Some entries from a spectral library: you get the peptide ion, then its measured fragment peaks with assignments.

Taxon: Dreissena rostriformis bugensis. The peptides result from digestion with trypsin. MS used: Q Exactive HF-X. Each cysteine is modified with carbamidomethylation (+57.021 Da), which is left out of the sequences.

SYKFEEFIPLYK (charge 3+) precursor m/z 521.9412
102.055  10% imm(E); 115.087  6%; 120.081  89% imm(F);
129.102  50% y1-H2O; 130.086  8% y1-NH3; 136.076  24% imm(Y);
147.113  26% y1; 159.092  4%; 171.077  13%;
175.087  8%; 175.119  12%; 183.150  34% int IP-CO;
187.143  4%; 207.112  5%; 211.144  53% int IP;
214.116  4%; 219.080  30%; 223.108  33% a2;
226.118  8%; 227.101  4%; 231.148  5%;
233.164  8%; 247.075  24%; 247.143  7%;
249.122  5% int FE-CO; 249.159  5%; 260.661  30% y4++;
277.118  13% int FE; 292.165  17% y2-H2O; 306.157  5%;
310.176  82% y2; 321.158  5%; 374.205  19% int PLY;
406.160  14% int FEE; 410.716  6%; 423.260  16% y3;
437.250  9%; 490.233  6%; 491.242  4%;
508.247  9%; 520.312  100% y4; 526.264  9% b4;
534.254  10% int KFEE; 550.335  14%; 553.226  5% int FEEF;
613.367  4%; 633.396  8% y5; 637.289  5%;
655.309  12% b5; 663.303  4%; 681.320  11%;
697.403  29%; 703.403  4%; 704.407  10%;
710.414  12%; 766.334  5% b6-H2O; 784.348  26% b6;
796.478  14%; 802.371  4%; 817.501  14%;
913.403  7% b7-H2O; 931.420  16% b7; 945.553  7%;
1472.593  4%
Estimated confidence: very strong

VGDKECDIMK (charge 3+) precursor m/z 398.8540
101.071  5%; 102.055  10% imm(E); 104.053  11% imm(M);
110.072  35%; 113.071  8%; 120.081  28%;
124.039  20%; 127.050  5%; 129.102  100% a2;
130.086  20% y1-NH3; 136.076  32%; 141.066  6%;
141.102  9%; 143.118  19%; 147.113  31% y1;
157.097  5% b2; 159.092  5%; 169.097  6%;
171.113  5%; 173.128  6%; 175.119  23%;
186.124  6%; 188.038  6%; 201.123  6%;
204.135  5%; 217.135  11%; 226.120  9%;
226.155  7%; 239.150  5%; 240.135  6%;
244.130  4% a3; 244.166  5%; 251.151  5%;
258.145  6%; 272.173  8%; 278.153  13% y2;
283.141  5%; 301.186  8%; 341.193  4%;
354.672  5%; 359.203  5%; 387.096  5% int ECD-H2O;
389.149  5% int CDI; 391.238  7% y3; 405.106  5% int ECD;
430.193  5% int GDKE; 430.277  10%; 435.723  8%;
454.206  5%; 462.221  8% y7++; 469.213  5%;
481.322  4%; 488.247  7%; 504.253  5%;
548.243  9% y9++; 571.280  6%; 616.359  9%;
619.285  5%; 625.316  8%; 666.294  13% y5;
705.247  10%; 747.370  7%; 795.334  16% y6;
894.442  4%
Estimated confidence: very strong